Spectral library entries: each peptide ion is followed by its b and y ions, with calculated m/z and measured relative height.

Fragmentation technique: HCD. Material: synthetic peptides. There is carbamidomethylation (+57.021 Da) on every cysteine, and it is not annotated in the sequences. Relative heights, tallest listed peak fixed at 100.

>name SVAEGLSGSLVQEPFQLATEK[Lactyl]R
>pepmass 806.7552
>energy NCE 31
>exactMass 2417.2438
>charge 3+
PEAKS
mz[175.12] = 42 [y1]
mz[187.11] = 65 [b2]
mz[258.14] = 37 [b3]
mz[338.68] = 5 [y5++]
mz[375.24] = 20 [y2]
mz[387.19] = 22 [b4]
mz[444.21] = 33 [b5]
mz[459.26] = 3 [y7++]
mz[504.28] = 21 [y3]
mz[557.29] = 15 [b6]
mz[581.32] = 11 [y9++]
mz[605.33] = 42 [y4]
mz[644.33] = 9 [b7]
mz[676.36] = 100 [y5]
mz[701.35] = 10 [b8]
mz[789.45] = 78 [y6]
mz[901.46] = 19 [b10]
mz[917.51] = 39 [y7]
mz[1000.53] = 16 [b11]
mz[1016.54] = 6 [y18++]
mz[1064.57] = 12 [y8]
mz[1128.59] = 5 [b12]
mz[1161.63] = 84 [y9]
mz[1290.67] = 26 [y10]
mz[1418.73] = 21 [y11]
mz[1630.88] = 5 [y13]
$$$$

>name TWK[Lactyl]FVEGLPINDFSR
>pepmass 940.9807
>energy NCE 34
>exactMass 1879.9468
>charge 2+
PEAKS
mz[175.12] = 12 [y1]
mz[262.15] = 4 [y2]
mz[288.13] = 17 [b2]
mz[409.22] = 31 [y3]
mz[488.25] = 46 [b3]
mz[524.25] = 5 [y4]
mz[635.32] = 7 [b4]
mz[638.29] = 8 [y5]
mz[734.39] = 2 [b5]
mz[751.37] = 2 [y6]
mz[848.43] = 100 [y7]
mz[920.45] = 3 [b7]
mz[961.51] = 12 [y8]
mz[1018.53] = 59 [y9]
mz[1147.57] = 58 [y10]
mz[1246.64] = 47 [y11]
mz[1393.71] = 52 [y12]
mz[1472.74] = 5 [b12]
mz[1593.83] = 14 [y13]
$$$$

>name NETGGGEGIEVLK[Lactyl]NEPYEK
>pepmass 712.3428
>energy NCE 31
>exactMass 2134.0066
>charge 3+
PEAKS
mz[147.11] = 81 [y1]
mz[220.11] = 1 [y3++]
mz[244.09] = 34 [b2]
mz[268.64] = 2 [y4++]
mz[276.16] = 22 [y2]
mz[333.16] = 2 [y5++]
mz[345.14] = 9 [b3]
mz[402.16] = 6 [b4]
mz[459.18] = 16 [b5]
mz[490.24] = 2 [y7++]
mz[536.27] = 100 [y4]
mz[546.78] = 4 [y8++]
mz[596.32] = 3 [y9++]
mz[645.25] = 10 [b7]
mz[665.31] = 34 [y5]
mz[702.27] = 16 [b8]
mz[779.36] = 44 [y6]
mz[800.38] = 3 [b15++]
mz[815.35] = 18 [b9]
mz[848.90] = 1 [b16++]
mz[930.44] = 1 [b17++]
mz[944.40] = 13 [b10]
mz[946.47] = 5 [y17++]
mz[979.47] = 27 [y7]
mz[1043.46] = 8 [b11]
mz[1092.56] = 50 [y8]
mz[1156.55] = 1 [b12]
mz[1191.63] = 11 [y9]
mz[1320.67] = 10 [y10]
mz[1470.71] = 5 [b14]
mz[1490.77] = 1 [y12]
$$$$

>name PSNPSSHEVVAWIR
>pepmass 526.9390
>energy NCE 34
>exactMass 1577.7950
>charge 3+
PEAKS
mz[175.12] = 42 [y1]
mz[185.09] = 41 [b2]
mz[288.20] = 12 [y2]
mz[299.14] = 29 [b3]
mz[354.16] = 26 [b7++]
mz[418.68] = 45 [b8++]
mz[468.21] = 8 [b9++]
mz[474.28] = 28 [y3]
mz[483.22] = 2 [b5]
mz[505.28] = 28 [y8++]
mz[545.32] = 75 [y4]
mz[548.80] = 16 [y9++]
mz[570.25] = 9 [b6]
mz[592.31] = 15 [y10++]
mz[640.84] = 100 [y11++]
mz[644.39] = 91 [y5]
mz[697.86] = 20 [y12++]
mz[702.85] = 2 [b13++]
mz[707.31] = 8 [b7]
mz[741.38] = 33 [y13++]
mz[743.46] = 99 [y6]
mz[836.35] = 6 [b8]
mz[872.50] = 99 [y7]
mz[935.42] = 4 [b9]
mz[1009.56] = 37 [y8]
mz[1096.59] = 40 [y9]
mz[1105.53] = 2 [b11]
mz[1183.62] = 24 [y10]
mz[1280.67] = 16 [y11]
$$$$

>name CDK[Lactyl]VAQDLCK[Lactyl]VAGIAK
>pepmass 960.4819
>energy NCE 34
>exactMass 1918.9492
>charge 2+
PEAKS
mz[147.11] = 49 [y1]
mz[218.15] = 53 [y2]
mz[331.23] = 7 [y3]
mz[388.26] = 51 [y4]
mz[459.29] = 100 [y5]
mz[558.36] = 43 [y6]
mz[646.29] = 13 [b5]
mz[758.48] = 34 [y7]
mz[774.35] = 13 [b6]
$$$$

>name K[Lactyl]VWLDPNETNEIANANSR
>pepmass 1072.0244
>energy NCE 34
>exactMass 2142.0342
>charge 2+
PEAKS
mz[175.12] = 6 [y1]
mz[262.15] = 2 [y2]
mz[300.19] = 35 [b2]
mz[376.19] = 4 [y3]
mz[447.23] = 6 [y4]
mz[486.27] = 30 [b3]
mz[561.27] = 8 [y5]
mz[599.36] = 6 [b4]
mz[632.31] = 17 [y6]
mz[714.38] = 4 [b5]
mz[715.34] = 5 [y13++]
mz[745.40] = 9 [y7]
mz[874.44] = 5 [y8]
mz[925.48] = 1 [b7]
mz[988.48] = 8 [y9]
mz[1089.53] = 13 [y10]
mz[1218.57] = 6 [y11]
mz[1332.61] = 5 [y12]
mz[1429.67] = 100 [y13]
mz[1544.69] = 21 [y14]
mz[1657.78] = 8 [y15]
mz[1843.86] = 6 [y16]
$$$$

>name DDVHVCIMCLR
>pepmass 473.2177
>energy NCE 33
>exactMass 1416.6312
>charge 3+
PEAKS
mz[175.12] = 54 [y1]
mz[231.06] = 13 [b2]
mz[288.20] = 21 [y2]
mz[448.23] = 98 [y3]
mz[467.19] = 34 [b4]
mz[544.76] = 11 [y8++]
mz[566.26] = 31 [b5]
mz[579.27] = 100 [y4]
mz[594.30] = 3 [y9++]
mz[692.36] = 22 [y5]
mz[726.29] = 43 [b6]
mz[839.37] = 11 [b7]
mz[852.39] = 34 [y6]
mz[951.46] = 28 [y7]
$$$$